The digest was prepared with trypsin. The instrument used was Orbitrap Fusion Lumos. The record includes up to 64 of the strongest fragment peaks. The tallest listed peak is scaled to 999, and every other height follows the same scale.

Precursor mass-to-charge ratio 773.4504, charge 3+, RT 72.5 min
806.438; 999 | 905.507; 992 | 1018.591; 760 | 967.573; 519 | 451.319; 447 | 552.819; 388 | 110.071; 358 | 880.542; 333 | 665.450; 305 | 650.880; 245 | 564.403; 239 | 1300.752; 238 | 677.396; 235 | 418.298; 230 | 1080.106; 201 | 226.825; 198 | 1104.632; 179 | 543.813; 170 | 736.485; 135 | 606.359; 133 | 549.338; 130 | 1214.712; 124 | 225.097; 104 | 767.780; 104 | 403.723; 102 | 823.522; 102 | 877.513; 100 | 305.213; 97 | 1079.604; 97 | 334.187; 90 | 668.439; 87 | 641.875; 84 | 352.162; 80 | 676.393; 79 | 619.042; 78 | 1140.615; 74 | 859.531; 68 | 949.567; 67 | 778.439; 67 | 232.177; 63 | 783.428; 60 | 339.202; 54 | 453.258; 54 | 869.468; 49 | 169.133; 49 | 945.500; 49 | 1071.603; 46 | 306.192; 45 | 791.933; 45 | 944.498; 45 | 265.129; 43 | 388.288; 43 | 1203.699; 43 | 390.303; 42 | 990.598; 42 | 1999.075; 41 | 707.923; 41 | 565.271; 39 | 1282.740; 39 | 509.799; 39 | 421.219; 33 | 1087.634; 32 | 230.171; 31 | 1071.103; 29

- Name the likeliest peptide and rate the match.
  [TMTpro]-LMGAEVIPVHSGSATLK[TMTpro] (99%)

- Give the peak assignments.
  110.071 Imm-H, 225.097 internal HS, 305.213 cleaved tag, 334.187 internal PVH, 390.303 a1, 418.298 b1, 421.219 internal PVHS, 451.319 y1, 543.813 y8-18(2+), 549.338 b2, 552.819 y8(2+), 564.403 y2, 565.271 internal PVHSGS, 606.359 b3, 641.875 y10-18(2+), 650.880 y10(2+), 665.450 y3, 676.393 b10(2+), 677.396 b4, 736.485 y4, 767.780 parent-17(3+), 778.439 a5, 791.933 b13(2+), 806.438 b5, 823.522 y5, 877.513 a6, 880.542 y6, 905.507 b6, 949.567 y7-18, 967.573 y7, 990.598 a7, 1018.591 b7, 1104.632 y8, 1203.699 y9, 1214.712 b9, 1282.740 y10-18, 1300.752 y10

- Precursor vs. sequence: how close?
  Error -1.3 ppm vs. calculated m/z 773.4514.